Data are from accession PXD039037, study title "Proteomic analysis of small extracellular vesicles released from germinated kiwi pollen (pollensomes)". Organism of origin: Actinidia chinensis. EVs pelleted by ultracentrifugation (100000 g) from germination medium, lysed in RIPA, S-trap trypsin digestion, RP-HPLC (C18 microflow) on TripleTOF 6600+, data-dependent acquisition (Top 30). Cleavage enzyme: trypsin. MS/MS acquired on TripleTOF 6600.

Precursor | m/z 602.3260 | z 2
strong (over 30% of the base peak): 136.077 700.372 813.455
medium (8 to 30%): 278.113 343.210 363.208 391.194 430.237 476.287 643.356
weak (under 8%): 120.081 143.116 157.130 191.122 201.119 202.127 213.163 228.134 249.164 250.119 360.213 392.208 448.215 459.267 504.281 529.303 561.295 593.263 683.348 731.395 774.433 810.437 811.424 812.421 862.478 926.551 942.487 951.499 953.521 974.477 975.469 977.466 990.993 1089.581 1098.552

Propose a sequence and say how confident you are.
GGYLIGNVSPAR - confident, 99%

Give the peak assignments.
136.08 is immonium Y, 250.12 is a3, 278.11 is b3, 343.21 is y3, 391.19 is b4, 430.24 is y4, 476.29 is a5, 504.28 is b5, 529.30 is y5, 561.30 is b6, 643.36 is y6, 683.35 is y7-NH3, 700.37 is y7, 813.46 is y8, 926.55 is y9